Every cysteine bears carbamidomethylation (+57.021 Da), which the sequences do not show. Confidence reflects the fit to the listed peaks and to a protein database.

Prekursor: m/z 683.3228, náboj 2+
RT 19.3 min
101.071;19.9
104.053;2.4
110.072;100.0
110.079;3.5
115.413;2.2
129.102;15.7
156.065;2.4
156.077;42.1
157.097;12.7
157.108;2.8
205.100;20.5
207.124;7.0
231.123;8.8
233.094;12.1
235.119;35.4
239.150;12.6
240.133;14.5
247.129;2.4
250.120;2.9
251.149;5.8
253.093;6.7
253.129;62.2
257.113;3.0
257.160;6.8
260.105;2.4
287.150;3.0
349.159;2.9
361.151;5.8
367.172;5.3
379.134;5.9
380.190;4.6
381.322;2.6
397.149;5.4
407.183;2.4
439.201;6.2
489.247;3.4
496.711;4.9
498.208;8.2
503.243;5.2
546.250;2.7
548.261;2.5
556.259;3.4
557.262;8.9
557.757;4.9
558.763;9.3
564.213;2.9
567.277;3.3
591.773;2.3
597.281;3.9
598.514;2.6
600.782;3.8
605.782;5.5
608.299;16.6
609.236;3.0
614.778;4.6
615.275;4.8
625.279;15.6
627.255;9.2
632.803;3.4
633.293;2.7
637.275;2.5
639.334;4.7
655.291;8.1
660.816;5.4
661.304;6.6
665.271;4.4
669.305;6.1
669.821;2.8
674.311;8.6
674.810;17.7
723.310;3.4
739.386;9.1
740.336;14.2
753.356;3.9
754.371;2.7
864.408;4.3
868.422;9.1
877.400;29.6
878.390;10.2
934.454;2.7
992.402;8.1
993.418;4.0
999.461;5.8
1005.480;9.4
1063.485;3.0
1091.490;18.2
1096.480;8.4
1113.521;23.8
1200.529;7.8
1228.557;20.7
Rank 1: TMQKHLEMNPH
Chance of being right: 0.99
Runners-up: none
Calculated monoisotopic mass: 1364.6329 Da | Error: -1.4 ppm | Explained intensity: 65% | Bond coverage: 10 of 10 | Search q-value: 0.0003 | Source protein: ATP-dependent RNA helicase A (DHX9, Q08211) | Residues: 665-675 | Neutral mass: 1364.631 Da | Order not fixed by the main ion series: none
Fragment ions:
m/z 110.072: imm. H
m/z 253.129: y2+
m/z 156.077: y1+
m/z 235.119: y2-H2O+
m/z 877.400: y7+
m/z 1113.521: b9+
m/z 205.100: a2+
m/z 101.071: imm. Q
m/z 674.810: parent-NH3++
m/z 608.299: b5-H2O+
m/z 740.336: y6+
m/z 233.094: b2+
m/z 1005.480: y8+
m/z 558.763: y9-NH3++
m/z 627.255: y5+
m/z 739.386: b6+
m/z 868.422: b7+
m/z 557.262: b9++
m/z 674.311: parent-H2O++
m/z 1096.480: b9-NH3+
m/z 498.208: y4+
m/z 257.160: QK internal
m/z 439.201: y7++
m/z 361.151: b3+
m/z 999.461: b8+
m/z 251.149: HL internal
m/z 605.782: b10++
m/z 367.172: y3+
m/z 503.243: y8++
m/z 380.190: HLE internal
m/z 597.281: b10-NH3++
m/z 723.310: y6-NH3+
m/z 489.247: b4+
m/z 632.803: y10++
m/z 567.277: y9++
m/z 609.236: y5-H2O+
m/z 349.159: y3-H2O+
m/z 548.261: b9-H2O++
m/z 104.053: imm. M
m/z 260.105: MQ internal

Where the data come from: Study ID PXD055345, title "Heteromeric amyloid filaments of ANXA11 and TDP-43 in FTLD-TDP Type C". Species of origin: Homo sapiens. Experimental condition: material: prefrontal cortex, sarkosyl-insoluble filament extract; clinical group: FTLD-TDP type C; extract: sarkosyl-insoluble, chymotrypsin digest; fraction: 3. Protease: chymotrypsin. For these measurements the instrument was Q Exactive Plus and fragmentation was done by HCD.